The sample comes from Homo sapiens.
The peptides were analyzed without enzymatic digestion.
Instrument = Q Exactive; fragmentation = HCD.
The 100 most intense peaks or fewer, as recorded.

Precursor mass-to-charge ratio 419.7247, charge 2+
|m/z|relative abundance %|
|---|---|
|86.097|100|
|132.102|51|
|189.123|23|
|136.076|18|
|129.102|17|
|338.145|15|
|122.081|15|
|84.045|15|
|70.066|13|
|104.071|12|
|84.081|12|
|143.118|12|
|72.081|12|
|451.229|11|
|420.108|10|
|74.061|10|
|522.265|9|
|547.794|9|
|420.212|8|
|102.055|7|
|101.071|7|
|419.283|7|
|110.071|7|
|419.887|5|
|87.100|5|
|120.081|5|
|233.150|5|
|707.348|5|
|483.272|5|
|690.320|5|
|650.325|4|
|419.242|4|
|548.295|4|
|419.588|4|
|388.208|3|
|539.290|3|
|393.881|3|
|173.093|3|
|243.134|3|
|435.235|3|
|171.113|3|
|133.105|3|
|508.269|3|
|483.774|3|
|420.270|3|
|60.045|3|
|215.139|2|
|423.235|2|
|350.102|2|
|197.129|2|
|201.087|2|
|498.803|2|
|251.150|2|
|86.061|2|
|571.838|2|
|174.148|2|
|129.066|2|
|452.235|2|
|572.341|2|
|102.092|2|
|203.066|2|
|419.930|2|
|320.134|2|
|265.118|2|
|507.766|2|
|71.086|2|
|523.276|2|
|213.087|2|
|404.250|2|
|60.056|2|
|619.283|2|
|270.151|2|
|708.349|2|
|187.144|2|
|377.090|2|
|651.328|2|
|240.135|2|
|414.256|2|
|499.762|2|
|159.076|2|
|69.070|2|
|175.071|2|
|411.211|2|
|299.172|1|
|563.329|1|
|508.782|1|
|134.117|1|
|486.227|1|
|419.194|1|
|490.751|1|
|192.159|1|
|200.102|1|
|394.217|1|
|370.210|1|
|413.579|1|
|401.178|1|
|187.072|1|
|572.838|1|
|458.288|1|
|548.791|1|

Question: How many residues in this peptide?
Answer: It has 8 residues.

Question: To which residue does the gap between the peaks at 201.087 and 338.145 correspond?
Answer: The gap is 137.058, which matches histidine (H), residue mass 137.059.

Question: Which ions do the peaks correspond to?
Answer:
ion	m/z
imm E-H2O	84.045
imm L/I	86.097
imm L/I isotope	87.100
imm Q	101.071
imm E	102.055
imm H	110.071
y1+	132.102
y1+ isotope	133.105
y2-H2O+	171.113
a2+	173.093
y2+	189.123
int(AQ)	200.102
b2+	201.087
int(HI)	251.150
y3-H2O+	299.172
b3-H2O+	320.134
b3+	338.145
y4-H2O+	370.210
parent-NH3++	411.211
a4+	423.235
b4+	451.229
b4+ isotope	452.235
b5+	522.265
b6+	650.325
b6+ isotope	651.328
b7-NH3+	690.320
b7+	707.348
b7+ isotope	708.349

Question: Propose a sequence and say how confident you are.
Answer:
1. AEHIAQGL (prob. 98%)

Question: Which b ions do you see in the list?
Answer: b2, b3, b4, b5, b6 and b7.

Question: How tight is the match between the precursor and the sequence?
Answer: theoretical_mz=419.7245; error=+0.5 ppm.